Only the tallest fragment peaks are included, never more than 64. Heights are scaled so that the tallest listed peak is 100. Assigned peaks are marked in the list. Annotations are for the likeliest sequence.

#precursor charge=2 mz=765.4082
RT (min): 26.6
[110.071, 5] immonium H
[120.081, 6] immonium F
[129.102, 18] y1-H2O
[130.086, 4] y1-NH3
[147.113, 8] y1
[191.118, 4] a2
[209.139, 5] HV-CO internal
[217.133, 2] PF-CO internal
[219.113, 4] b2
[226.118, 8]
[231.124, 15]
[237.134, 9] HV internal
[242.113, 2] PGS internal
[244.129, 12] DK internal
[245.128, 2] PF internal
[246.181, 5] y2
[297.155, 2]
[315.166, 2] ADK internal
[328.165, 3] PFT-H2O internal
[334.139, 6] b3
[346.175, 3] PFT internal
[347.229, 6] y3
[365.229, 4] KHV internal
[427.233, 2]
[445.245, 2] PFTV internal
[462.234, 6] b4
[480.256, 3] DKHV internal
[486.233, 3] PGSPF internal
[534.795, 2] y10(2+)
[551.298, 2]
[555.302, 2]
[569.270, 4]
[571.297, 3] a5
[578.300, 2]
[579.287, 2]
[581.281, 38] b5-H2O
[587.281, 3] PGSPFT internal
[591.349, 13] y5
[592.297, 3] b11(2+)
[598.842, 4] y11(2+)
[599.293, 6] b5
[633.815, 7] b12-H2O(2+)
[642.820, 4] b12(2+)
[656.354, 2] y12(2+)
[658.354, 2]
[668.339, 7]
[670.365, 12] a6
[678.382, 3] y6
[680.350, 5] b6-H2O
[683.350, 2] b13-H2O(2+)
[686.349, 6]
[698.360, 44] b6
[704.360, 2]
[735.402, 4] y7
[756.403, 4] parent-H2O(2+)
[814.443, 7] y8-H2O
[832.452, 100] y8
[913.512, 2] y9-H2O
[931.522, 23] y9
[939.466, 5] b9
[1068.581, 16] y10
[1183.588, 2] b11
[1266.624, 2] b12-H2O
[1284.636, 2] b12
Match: FADKHVPGSPFTVK (99%)
Elemental formula: C72H108N18O19
Calculated monoisotopic mass: 1528.8038 Da
Precursor mass error: -1.3 ppm
Share of listed intensity explained: 89%
Backbone bonds with an ion: 11 of 13
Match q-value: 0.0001
Source protein: Filamin-C (FLNC, Q14315)
Residues: 2114-2127
Organism: Homo sapiens

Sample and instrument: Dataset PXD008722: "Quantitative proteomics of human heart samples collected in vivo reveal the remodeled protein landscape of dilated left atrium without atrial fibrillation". The biological source of the sample is Homo sapiens. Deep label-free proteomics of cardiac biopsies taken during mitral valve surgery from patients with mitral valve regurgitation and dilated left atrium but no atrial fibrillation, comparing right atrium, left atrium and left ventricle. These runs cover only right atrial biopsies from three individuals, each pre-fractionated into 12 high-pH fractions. Conditions of this sample: material: right atrium biopsy; clinical group: mitral valve regurgitation; fraction: 3. The peptides result from digestion with trypsin. The spectra come from Q Exactive, and fragmentation was by HCD.